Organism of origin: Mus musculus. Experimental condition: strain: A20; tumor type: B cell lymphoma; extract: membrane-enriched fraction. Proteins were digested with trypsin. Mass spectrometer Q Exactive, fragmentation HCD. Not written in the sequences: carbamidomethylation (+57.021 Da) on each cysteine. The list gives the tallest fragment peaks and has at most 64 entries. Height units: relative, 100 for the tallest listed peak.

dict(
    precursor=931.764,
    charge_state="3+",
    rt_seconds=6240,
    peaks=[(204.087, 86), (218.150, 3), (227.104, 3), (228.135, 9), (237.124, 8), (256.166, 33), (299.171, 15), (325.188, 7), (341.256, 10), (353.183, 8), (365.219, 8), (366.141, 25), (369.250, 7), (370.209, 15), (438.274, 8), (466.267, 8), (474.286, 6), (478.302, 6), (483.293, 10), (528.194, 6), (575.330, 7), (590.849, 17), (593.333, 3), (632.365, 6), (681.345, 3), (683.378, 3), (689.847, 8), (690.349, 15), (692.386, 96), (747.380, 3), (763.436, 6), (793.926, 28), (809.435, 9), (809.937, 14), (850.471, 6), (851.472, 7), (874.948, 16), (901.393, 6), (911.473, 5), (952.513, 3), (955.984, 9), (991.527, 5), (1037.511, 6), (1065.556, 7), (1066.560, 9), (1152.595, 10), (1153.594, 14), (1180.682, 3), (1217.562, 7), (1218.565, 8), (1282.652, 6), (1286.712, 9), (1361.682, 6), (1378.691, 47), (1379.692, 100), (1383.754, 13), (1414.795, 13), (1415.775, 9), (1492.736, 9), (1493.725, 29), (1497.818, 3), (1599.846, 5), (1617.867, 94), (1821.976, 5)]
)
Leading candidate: FSPPVVN(HexNAc2Hex6)VTWLR
P(correct): 0.90
Chemical formula: C120H189N19O56
Calculated mass: 2792.2526 Da
Intensity explained: 29%
Cleavages seen: 3 of 11
Neutral mass: 2792.270 Da
Stretches of unproven order: F1-S2, P3-V8, W10-R12
Peak labels: 474.286 = y3, 575.330 = y4, 1180.682 = y10, 590.849 = y10++, 204.087 = HexNAc, 366.141 = HexHexNAc, 528.194 = Hex2HexNAc, 809.435 = Y1++, 1414.795 = Y0, 1617.867 = Y1, 809.937 = Y1++ isotope